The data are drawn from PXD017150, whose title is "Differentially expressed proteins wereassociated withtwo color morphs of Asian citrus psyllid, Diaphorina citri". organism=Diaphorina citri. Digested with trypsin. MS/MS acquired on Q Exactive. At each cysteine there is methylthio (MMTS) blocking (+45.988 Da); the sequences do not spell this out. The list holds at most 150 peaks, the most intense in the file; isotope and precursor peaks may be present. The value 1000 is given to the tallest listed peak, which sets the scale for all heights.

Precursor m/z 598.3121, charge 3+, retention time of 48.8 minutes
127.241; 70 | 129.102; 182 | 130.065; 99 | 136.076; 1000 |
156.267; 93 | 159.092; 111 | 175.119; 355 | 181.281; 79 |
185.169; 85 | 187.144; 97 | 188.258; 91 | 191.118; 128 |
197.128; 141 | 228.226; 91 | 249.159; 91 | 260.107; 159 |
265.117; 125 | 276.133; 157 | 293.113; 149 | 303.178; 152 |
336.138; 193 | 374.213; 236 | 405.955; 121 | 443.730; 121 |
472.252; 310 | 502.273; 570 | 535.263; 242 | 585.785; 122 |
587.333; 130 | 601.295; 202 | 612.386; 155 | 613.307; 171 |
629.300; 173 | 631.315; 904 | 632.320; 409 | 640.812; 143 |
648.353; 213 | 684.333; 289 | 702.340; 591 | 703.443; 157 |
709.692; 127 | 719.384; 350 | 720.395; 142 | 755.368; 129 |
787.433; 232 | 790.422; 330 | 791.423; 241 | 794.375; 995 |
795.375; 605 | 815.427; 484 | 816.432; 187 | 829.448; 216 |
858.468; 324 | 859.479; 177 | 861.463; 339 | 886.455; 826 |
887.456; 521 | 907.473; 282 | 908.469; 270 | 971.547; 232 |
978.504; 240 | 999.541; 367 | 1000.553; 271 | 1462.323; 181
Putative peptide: SRLDETLALYEQAQR
Estimated probability: 99%
PTMs: none
Calculated monoisotopic mass: 1791.9115 Da
Precursor error: +1.6 ppm
Protein match: Paramyosin, long form (LOC103508718, A0A3Q0IRX6)
Position in protein: 249-263
Assignments:
mz,ion
175.119,y1
303.178,y2
374.213,y3
502.273,y4
631.315,y5
794.375,y6
907.473,y7
978.504,y8
472.252,b4
601.295,b5
702.340,b6
815.427,b7
886.455,b8
443.730,b8++
999.541,b9
613.307,y5-H2O
684.333,b6-H2O
787.433,a7
858.468,a8
971.547,a9
265.117,internal-YE-CO
293.113,internal-YE
136.076,imm Y
632.320,y5 isotope
795.375,y6 isotope
816.432,b7 isotope
887.456,b8 isotope
908.469,y7 isotope